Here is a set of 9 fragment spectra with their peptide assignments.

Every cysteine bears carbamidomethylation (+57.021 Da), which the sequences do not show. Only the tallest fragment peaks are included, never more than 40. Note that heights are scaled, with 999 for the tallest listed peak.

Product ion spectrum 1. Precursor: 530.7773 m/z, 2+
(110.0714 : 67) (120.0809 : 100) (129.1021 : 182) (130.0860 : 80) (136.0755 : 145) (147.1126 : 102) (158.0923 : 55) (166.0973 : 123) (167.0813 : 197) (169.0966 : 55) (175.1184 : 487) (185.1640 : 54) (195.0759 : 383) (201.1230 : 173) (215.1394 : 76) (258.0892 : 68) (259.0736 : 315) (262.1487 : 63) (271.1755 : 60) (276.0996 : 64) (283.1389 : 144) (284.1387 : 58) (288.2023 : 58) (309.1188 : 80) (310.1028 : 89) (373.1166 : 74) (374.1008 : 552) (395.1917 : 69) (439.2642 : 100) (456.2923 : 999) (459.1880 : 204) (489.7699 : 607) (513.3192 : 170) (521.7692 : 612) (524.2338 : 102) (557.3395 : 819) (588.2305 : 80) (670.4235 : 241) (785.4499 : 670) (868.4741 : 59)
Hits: {"QM(ox)DITPAIR": 0.99}
Mass error: +1.7 ppm
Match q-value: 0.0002
Identified fragments: 456.2923 -> y4 | 557.3395 -> y5 | 785.4499 -> y7 | 521.7692 -> precursor-H2O++ | 374.1008 -> b3-NH3 | 175.1184 -> y1 | 259.0736 -> b2-NH3 | 670.4235 -> y6 | 439.2642 -> y4-NH3 | 588.2305 -> b5-NH3 | 215.1394 -> int IT | 373.1166 -> b3-H2O | 258.0892 -> b2-H2O | 276.0996 -> b2 | 271.1755 -> y2-NH3 | 288.2023 -> y2 | 169.0966 -> int PA | 158.0923 -> y1-NH3

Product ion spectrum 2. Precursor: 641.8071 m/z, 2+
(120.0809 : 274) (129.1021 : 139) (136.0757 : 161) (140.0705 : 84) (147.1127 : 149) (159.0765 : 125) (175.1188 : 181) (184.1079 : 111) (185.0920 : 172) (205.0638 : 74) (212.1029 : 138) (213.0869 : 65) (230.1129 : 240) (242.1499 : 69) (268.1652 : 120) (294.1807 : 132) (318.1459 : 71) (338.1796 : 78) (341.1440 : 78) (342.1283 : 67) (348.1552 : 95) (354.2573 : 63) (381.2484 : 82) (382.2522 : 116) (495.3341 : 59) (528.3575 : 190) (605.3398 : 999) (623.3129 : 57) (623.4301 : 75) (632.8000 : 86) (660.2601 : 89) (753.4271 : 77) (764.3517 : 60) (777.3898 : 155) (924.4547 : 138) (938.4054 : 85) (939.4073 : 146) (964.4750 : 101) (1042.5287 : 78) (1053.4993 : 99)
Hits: {"QTEFGDPAVYR": 0.99}
Mass error: +0.5 ppm
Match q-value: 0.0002
Identified fragments: 605.3398 -> y5 | 120.0809 -> imm. F | 230.1129 -> b2 | 175.1188 -> y1 | 136.0757 -> imm. Y | 777.3898 -> y7 | 924.4547 -> y8 | 212.1029 -> b2-H2O | 268.1652 -> int PAV | 1053.4993 -> y9 | 660.2601 -> b6-H2O | 632.8000 -> precursor-H2O++ | 341.1440 -> b3-H2O | 338.1796 -> y2 | 342.1283 -> b3-NH3 | 213.0869 -> b2-NH3

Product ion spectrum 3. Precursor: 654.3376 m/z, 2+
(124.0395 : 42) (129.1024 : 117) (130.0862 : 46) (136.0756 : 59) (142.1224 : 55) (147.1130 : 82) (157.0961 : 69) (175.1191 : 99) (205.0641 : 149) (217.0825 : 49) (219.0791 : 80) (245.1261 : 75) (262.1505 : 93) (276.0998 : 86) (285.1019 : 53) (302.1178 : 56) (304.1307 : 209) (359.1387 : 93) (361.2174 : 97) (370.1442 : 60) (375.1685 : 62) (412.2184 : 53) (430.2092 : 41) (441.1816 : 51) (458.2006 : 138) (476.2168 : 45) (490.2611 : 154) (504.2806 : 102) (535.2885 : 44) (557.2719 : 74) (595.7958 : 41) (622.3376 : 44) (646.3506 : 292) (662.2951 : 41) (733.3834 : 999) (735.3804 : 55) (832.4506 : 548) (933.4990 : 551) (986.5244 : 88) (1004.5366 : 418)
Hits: {"VGM(ox)ATVSGVEVSR": 0.99}
Mass error: +4.2 ppm
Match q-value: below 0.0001
Identified fragments: 733.3834 -> y7 | 933.4990 -> y9 | 832.4506 -> y8 | 1004.5366 -> y10 | 646.3506 -> y6 | 304.1307 -> b3 | 490.2611 -> y4 | 205.0641 -> int GM(ox) | 129.1024 -> a2 | 175.1191 -> y1 | 361.2174 -> y3 | 262.1505 -> y2 | 986.5244 -> y10-H2O | 276.0998 -> int GM(ox)A | 219.0791 -> int M(ox)A | 245.1261 -> y2-NH3 | 557.2719 -> b6-H2O | 157.0961 -> b2 | 375.1685 -> b4 | 412.2184 -> b5-CH4SO | 476.2168 -> b5 | 622.3376 -> precursor-CH4SO++ | 595.7958 -> y12-H2O++

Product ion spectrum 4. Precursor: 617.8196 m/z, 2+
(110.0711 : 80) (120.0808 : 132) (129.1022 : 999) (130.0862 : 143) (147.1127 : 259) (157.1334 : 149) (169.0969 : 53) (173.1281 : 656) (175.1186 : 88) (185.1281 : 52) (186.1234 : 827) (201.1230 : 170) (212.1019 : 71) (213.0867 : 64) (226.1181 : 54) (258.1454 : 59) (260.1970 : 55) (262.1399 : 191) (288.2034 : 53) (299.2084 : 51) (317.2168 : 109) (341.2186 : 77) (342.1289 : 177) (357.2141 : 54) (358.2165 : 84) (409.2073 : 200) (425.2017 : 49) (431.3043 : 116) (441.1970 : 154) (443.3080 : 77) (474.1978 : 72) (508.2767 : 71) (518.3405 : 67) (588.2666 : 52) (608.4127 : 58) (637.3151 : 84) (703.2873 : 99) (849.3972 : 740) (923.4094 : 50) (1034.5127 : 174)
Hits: {"SLGKPDEVFDK": 0.99}
Mass error: +0.4 ppm
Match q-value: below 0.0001
Identified fragments: 129.1022 -> y1-H2O | 186.1234 -> int GK | 849.3972 -> y7 | 173.1281 -> a2 | 147.1127 -> y1 | 409.2073 -> y3 | 262.1399 -> y2 | 342.1289 -> int PDE | 1034.5127 -> y9 | 201.1230 -> b2 | 441.1970 -> int PDEV | 130.0862 -> y1-NH3 | 120.0808 -> imm. F | 703.2873 -> int PDEVFD | 637.3151 -> y5 | 508.2767 -> y4 | 213.0867 -> int PD | 258.1454 -> b3 | 588.2666 -> int PDEVF | 299.2084 -> int LGK | 425.2017 -> y7++

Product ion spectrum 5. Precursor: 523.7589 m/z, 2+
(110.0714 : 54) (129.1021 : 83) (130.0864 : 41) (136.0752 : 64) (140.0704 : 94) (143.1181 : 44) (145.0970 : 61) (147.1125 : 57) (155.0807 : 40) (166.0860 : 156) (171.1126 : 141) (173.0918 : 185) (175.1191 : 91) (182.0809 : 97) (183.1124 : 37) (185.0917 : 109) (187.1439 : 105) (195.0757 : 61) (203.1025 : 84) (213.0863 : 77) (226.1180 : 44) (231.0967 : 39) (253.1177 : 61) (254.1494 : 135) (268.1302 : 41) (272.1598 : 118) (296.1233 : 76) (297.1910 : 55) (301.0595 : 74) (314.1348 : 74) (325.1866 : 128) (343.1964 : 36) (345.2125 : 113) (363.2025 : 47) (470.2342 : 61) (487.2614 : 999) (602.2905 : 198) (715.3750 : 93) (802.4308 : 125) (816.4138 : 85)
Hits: {"ETTLDPNTR": 0.99}
Mass error: -0.7 ppm
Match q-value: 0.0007
Identified fragments: 487.2614 -> y4 | 602.2905 -> y5 | 715.3750 -> y6 | 175.1191 -> y1 | 816.4138 -> y7 | 203.1025 -> a2 | 213.0863 -> b2-H2O | 314.1348 -> b3-H2O | 470.2342 -> y4-NH3 | 231.0967 -> b2

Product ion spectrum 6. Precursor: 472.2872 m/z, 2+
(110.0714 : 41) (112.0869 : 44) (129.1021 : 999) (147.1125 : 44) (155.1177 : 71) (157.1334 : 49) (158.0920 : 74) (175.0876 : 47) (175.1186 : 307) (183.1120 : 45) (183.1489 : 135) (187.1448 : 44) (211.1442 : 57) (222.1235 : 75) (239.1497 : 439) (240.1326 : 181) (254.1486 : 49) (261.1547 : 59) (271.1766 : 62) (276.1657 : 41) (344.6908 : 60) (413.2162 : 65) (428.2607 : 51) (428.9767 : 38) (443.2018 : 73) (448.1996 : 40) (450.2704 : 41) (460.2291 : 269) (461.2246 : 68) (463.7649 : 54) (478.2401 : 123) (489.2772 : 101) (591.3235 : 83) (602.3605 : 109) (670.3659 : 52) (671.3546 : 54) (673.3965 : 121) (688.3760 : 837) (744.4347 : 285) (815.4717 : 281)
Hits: {"KAAAIVTNR": 0.99}
Mass error: -1.3 ppm
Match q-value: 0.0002
Identified fragments: 175.1186 -> y1 | 744.4347 -> y7 | 815.4717 -> y8 | 673.3965 -> y6 | 602.3605 -> y5 | 489.2772 -> y4 | 158.0920 -> y1-NH3 | 271.1766 -> b3 | 254.1486 -> b3-NH3 | 183.1120 -> b2-NH3 | 112.0869 -> imm. R-NH3

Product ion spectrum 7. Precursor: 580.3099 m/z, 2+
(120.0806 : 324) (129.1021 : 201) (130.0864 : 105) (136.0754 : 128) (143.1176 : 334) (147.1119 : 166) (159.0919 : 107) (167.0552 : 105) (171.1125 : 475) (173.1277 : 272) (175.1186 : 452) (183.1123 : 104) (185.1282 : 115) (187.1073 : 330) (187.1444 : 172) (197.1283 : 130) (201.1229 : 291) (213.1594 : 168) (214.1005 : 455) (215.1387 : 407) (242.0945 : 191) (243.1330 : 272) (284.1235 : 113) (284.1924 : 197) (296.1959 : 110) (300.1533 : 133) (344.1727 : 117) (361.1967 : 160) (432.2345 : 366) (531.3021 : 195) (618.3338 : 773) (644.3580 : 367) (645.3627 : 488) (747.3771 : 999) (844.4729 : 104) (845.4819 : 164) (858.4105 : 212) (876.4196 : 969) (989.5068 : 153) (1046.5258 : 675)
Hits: {"LGLEESVAWR": 0.99}
Mass error: +1.7 ppm
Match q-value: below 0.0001
Identified fragments: 747.3771 -> y6 | 876.4196 -> y7 | 618.3338 -> y5 | 1046.5258 -> y9 | 171.1125 -> b2 | 175.1186 -> y1 | 215.1387 -> int LE-CO | 432.2345 -> y3 | 143.1176 -> a2 | 187.1073 -> int SV | 243.1330 -> int LE | 858.4105 -> y7-H2O | 531.3021 -> y4 | 361.1967 -> y2 | 989.5068 -> y8 | 300.1533 -> int GLE | 344.1727 -> y2-NH3 | 159.0919 -> imm. W

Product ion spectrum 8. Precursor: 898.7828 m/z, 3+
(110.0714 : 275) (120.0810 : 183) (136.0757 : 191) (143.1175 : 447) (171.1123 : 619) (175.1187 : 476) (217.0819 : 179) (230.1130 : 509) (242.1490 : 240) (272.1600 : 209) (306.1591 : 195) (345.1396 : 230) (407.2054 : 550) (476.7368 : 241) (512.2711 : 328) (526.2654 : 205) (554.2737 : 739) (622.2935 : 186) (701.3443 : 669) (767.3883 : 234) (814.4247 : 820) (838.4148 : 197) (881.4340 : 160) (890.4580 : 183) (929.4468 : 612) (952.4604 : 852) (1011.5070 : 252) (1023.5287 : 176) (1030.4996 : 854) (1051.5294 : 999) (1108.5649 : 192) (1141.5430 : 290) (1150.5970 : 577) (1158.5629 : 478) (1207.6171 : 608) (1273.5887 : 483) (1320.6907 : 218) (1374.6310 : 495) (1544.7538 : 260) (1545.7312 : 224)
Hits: {"VAAYGPHAANVVGLTDQTDLFFTMR": 0.99}
Mass error: -0.2 ppm
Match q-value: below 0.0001
Identified fragments: 1051.5294 -> b11 | 1030.4996 -> y8 | 952.4604 -> b10 | 814.4247 -> y6 | 554.2737 -> y4 | 701.3443 -> y5 | 171.1123 -> b2 | 929.4468 -> y7 | 1207.6171 -> b13 | 1150.5970 -> b12 | 407.2054 -> y3 | 230.1130 -> int QT | 1374.6310 -> y11 | 1273.5887 -> y10 | 1158.5629 -> y9 | 175.1187 -> y1 | 143.1175 -> a2 | 1141.5430 -> y9-NH3 | 110.0714 -> imm. H | 476.7368 -> b10++ | 242.1490 -> b3 | 767.3883 -> b8 | 345.1396 -> int TDQ | 1320.6907 -> b14 | 272.1600 -> int GLT | 526.2654 -> b11++ | 838.4148 -> b9 | 306.1591 -> y2 | 136.0757 -> imm. Y | 120.0810 -> imm. F | 217.0819 -> int TD | 1023.5287 -> a11

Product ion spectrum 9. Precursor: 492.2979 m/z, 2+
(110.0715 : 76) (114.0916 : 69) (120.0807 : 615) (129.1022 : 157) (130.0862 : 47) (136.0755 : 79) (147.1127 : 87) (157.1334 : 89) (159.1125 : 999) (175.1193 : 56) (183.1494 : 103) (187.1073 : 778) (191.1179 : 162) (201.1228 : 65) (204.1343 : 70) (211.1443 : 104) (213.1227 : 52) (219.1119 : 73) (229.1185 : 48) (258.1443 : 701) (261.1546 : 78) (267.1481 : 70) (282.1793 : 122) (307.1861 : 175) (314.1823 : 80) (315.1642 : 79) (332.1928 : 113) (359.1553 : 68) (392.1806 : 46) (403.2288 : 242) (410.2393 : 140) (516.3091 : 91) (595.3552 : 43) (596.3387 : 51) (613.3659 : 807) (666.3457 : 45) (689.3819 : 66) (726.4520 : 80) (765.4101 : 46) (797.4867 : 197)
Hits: {"SVALPLAQGK": 0.99}
Mass error: +0.1 ppm
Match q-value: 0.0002
Identified fragments: 159.1125 -> a2 | 613.3659 -> y6 | 187.1073 -> b2 | 258.1443 -> b3 | 403.2288 -> y4 | 797.4867 -> y8 | 307.1861 -> y6++ | 129.1022 -> y1-H2O | 410.2393 -> int PLAQ | 282.1793 -> int ALP | 332.1928 -> y3 | 211.1443 -> int LP | 183.1494 -> int LP-CO | 516.3091 -> y5 | 147.1127 -> y1 | 726.4520 -> y7 | 314.1823 -> y3-H2O | 315.1642 -> y3-NH3 | 204.1343 -> y2 | 596.3387 -> y6-NH3 | 130.0862 -> y1-NH3

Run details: Protease used: trypsin. Fragmentation: HCD; instrument: Q Exactive.